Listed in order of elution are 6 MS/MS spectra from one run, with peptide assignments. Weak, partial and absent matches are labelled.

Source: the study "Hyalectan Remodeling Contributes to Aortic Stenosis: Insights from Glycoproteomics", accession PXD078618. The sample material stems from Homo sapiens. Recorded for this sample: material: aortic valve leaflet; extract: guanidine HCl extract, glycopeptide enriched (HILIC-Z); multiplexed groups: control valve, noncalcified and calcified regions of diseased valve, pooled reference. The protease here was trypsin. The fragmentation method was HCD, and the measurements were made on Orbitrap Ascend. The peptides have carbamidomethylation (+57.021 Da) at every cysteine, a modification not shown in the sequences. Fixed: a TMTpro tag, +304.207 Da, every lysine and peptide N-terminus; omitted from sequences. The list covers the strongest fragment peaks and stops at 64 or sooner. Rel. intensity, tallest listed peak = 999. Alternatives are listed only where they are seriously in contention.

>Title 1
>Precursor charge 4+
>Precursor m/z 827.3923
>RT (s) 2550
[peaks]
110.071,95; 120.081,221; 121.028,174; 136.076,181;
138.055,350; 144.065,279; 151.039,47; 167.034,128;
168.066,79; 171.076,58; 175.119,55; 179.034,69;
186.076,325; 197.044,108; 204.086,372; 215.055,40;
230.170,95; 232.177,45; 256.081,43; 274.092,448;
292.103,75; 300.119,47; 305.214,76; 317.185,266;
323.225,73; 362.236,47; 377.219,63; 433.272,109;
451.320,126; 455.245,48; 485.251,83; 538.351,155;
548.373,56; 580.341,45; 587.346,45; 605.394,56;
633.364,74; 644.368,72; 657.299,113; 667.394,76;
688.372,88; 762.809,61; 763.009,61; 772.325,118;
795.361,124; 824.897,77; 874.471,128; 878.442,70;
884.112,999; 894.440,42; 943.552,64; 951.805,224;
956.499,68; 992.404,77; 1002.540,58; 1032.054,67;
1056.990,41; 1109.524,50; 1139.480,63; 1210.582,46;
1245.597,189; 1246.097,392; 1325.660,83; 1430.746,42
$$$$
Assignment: QFTSSTSYNRGDSTFESK + O-linked sugar of composition HexNAc1Hex1NeuAc1 (+656.228 Da) (site open)
Estimated probability: 0.90
Observed mass: 3305.540 Da
Ions assigned: immonium F (120.081) | immonium Y (136.076) | HexNAc fragment oxonium (138.055) | HexNAc fragment oxonium (144.065) | HexNAc-2H2O oxonium (168.066) | HexNAc-H2O oxonium (186.076) | HexNAc oxonium (204.086) | NeuAc-H2O oxonium (274.092) | NeuAc oxonium (292.103) | whole tag (305.214) | b1 (433.272) | y1 (451.320) | y2 (538.351) | b2 (580.341) | y3 (667.394) | b12^2 (824.897) | Y0^3 (884.112) | Y1^3 (951.805) | b6 (956.499) | y6 (1002.540) | b16^2 (1056.990) | y17^2 (1109.524) | Y0^2 (1325.660)

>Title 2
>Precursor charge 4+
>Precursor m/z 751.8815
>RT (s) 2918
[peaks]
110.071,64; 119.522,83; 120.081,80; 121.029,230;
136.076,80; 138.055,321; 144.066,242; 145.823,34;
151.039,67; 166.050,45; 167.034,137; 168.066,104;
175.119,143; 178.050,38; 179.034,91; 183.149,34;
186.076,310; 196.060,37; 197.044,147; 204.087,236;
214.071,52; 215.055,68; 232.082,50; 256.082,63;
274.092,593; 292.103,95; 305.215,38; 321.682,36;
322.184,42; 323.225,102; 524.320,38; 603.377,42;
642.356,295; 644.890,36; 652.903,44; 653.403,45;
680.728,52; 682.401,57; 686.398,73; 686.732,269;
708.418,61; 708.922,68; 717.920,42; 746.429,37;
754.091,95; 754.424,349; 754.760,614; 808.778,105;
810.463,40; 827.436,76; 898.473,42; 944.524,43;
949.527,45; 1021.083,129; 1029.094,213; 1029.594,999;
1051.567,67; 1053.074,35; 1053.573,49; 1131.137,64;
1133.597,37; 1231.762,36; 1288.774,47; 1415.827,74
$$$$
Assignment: unidentified
Observed mass: 3003.497 Da

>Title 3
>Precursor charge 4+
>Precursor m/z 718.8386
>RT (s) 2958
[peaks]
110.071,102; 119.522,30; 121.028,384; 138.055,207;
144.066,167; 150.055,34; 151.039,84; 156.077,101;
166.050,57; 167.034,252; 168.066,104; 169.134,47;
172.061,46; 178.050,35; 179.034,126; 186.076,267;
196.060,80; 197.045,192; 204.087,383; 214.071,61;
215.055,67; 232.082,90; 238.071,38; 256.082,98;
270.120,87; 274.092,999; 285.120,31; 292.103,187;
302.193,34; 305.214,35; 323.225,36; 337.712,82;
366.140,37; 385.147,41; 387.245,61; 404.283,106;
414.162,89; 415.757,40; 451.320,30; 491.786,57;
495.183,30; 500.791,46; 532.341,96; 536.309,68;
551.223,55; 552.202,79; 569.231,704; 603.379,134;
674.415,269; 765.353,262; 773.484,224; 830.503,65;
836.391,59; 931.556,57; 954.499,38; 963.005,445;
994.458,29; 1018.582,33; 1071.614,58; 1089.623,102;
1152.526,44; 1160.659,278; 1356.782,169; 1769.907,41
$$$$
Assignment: VQAAVGTSAAPVPSDNH plus O-linked sugar of composition HexNAc1Hex1NeuAc2 (+947.323 Da), site not determined
Estimated probability: 0.90
Observed mass: 2871.325 Da
Ions assigned: immonium H (110.071) | HexNAc fragment oxonium (138.055) | HexNAc fragment oxonium (144.066) | y1 (156.077) | HexNAc-2H2O oxonium (168.066) | HexNAc-H2O oxonium (186.076) | HexNAc oxonium (204.087) | y2 (270.120) | NeuAc-H2O oxonium (274.092) | y5^2 (285.120) | NeuAc oxonium (292.103) | whole tag (305.214) | HexHexNAc oxonium (366.140) | y3 (385.147) | b1 (404.283) | internal PSDN (414.162) | b2 (532.341) | y5-18 (551.223) | y5-17 (552.202) | y5 (569.231) | b3 (603.379) | b4 (674.415) | y7 (765.353) | b5 (773.484) | b6 (830.503) | y8 (836.391) | b7 (931.556) | Y0^2 (963.005) | y10 (994.458) | b8 (1018.582) | b9-18 (1071.614) | b9 (1089.623) | y12 (1152.526) | b10 (1160.659) | b12 (1356.782)

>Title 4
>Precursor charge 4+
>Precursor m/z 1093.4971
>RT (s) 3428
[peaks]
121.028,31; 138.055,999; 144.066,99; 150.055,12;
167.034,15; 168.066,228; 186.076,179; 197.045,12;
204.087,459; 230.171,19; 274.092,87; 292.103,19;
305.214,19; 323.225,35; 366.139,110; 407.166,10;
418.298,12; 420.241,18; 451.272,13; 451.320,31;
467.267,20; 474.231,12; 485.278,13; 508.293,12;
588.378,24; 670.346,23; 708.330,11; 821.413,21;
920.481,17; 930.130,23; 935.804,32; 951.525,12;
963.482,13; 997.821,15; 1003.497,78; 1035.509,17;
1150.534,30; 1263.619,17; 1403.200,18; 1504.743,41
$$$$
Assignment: DQCIVDDITYNVNDTFHK carrying about 1566 Da of N-glycan of unsettled composition
Estimated probability: 0.90
Observed mass: 4369.959 Da
Ions assigned: HexNAc fragment oxonium (138.055) | HexNAc fragment oxonium (144.066) | HexNAc-2H2O oxonium (168.066) | HexNAc-H2O oxonium (186.076) | HexNAc oxonium (204.087) | whole tag (305.214) | HexHexNAc oxonium (366.139) | b1 (420.241) | y1 (451.320) | y2 (588.378) | b3 (708.330) | b4 (821.413) | b5 (920.481) | Y0^3 (935.804) | y5 (951.525) | Y1^3 (1003.497) | b6 (1035.509) | b7 (1150.534) | b8 (1263.619) | Y0^2 (1403.200) | Y1^2 (1504.743)

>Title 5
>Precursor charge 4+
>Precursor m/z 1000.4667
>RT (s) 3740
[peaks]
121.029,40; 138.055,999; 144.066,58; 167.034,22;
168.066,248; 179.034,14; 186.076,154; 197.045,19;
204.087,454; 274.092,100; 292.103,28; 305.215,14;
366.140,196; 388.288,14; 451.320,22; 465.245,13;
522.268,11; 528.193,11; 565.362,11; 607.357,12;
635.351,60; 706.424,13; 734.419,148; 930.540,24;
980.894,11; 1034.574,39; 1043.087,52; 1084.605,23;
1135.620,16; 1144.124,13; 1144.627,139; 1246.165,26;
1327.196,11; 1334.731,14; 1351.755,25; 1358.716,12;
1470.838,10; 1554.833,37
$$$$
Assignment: CGLVPVLAENYN(HexNAc4Hex5NeuAc1)K
Estimated probability: 0.90
Chemical formula: C154[13C]14H274N24[15N]4O79S
Monoisotopic mass: 3997.8356 Da
Observed mass: 3997.838 Da
Ions assigned: HexNAc fragment oxonium (138.055) | HexNAc fragment oxonium (144.066) | HexNAc-2H2O oxonium (168.066) | HexNAc-H2O oxonium (186.076) | HexNAc oxonium (204.087) | NeuAc-H2O oxonium (274.092) | NeuAc oxonium (292.103) | whole tag (305.215) | HexHexNAc oxonium (366.140) | y1 (451.320) | b1 (465.245) | b2 (522.268) | Hex2HexNAc oxonium (528.193) | y2 (565.362) | a3 (607.357) | b3 (635.351) | a4 (706.424) | b4 (734.419) | b6 (930.540) | Y0^2 (1043.087) | Y1^2 (1144.627) | Y2^2 (1246.165) | Y3^2 (1327.196) | y9-17 (1334.731) | y9 (1351.755)

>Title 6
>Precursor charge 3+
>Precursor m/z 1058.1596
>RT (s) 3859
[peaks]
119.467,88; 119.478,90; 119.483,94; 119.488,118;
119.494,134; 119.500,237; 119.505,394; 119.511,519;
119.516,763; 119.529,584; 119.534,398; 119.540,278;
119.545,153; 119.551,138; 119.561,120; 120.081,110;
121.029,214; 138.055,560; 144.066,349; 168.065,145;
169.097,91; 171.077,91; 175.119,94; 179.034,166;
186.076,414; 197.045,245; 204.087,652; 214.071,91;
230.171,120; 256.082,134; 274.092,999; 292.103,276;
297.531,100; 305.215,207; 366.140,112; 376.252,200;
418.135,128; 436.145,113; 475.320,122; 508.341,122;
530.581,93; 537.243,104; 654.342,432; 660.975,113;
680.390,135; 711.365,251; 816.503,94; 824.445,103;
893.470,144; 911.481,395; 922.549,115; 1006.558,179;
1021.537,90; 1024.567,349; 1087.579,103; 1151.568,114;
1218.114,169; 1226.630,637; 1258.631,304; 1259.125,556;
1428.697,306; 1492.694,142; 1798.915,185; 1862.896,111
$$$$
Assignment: AYDGLSLPEDIETVTASQM(ox)R with O-linked sugar of composition HexNAc1Hex1NeuAc1 (+656.228 Da) (unlocalised)
Estimated probability: 0.90
Observed mass: 3171.457 Da
Ions assigned: HexNAc fragment oxonium (138.055) | HexNAc fragment oxonium (144.066) | HexNAc-2H2O oxonium (168.065) | y1 (175.119) | HexNAc-H2O oxonium (186.076) | HexNAc oxonium (204.087) | NeuAc-H2O oxonium (274.092) | NeuAc oxonium (292.103) | whole tag (305.215) | HexHexNAc oxonium (366.140) | b1 (376.252) | y4 (537.243) | b3 (654.342) | b4 (711.365) | b5 (824.445) | b6-18 (893.470) | b6 (911.481) | b7-18 (1006.558) | b7 (1024.567) | y10-64 (1087.579) | y10 (1151.568) | Y0^2 (1258.631) | Y0^2 13C (1259.125) | y13-64 (1428.697) | y13 (1492.694) | y17-64 (1798.915) | y17 (1862.896)